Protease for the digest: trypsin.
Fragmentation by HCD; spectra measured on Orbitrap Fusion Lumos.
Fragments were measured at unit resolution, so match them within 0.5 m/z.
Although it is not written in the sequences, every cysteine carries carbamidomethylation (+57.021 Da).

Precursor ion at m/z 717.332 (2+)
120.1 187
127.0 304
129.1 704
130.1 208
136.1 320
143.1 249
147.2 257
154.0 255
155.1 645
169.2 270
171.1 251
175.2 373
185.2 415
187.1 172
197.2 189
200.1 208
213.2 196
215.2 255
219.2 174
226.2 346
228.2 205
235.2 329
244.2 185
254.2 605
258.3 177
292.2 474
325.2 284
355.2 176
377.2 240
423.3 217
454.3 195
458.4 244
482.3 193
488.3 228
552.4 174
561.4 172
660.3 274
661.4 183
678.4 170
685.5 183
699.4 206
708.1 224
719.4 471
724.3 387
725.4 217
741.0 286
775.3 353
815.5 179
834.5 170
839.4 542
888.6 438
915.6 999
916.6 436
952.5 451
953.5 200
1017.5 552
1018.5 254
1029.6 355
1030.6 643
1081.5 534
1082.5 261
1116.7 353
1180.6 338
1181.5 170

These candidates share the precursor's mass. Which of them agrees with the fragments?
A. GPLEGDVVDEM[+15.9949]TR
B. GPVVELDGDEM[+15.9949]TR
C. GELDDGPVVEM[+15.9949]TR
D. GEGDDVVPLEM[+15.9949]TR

Candidate B. How many b and y ions match? 5 for A, 11 for B, 4 for C and 5 for D.

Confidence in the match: secure, 99%
Matched peaks: y1 = 175.2, y3 = 423.3, y4 = 552.4, y6 = 724.3, y7 = 839.4, y8 = 952.5, y9 = 1081.5, y10 = 1180.6, b2 = 155.1, b3 = 254.2, b5 = 482.3, y2-H2O = 258.3, a2 = 127.0, a3 = 226.2, a4 = 325.2, a5 = 454.3, y6+i = 725.4, y8+i = 953.5, y9+i = 1082.5, y10+i = 1181.5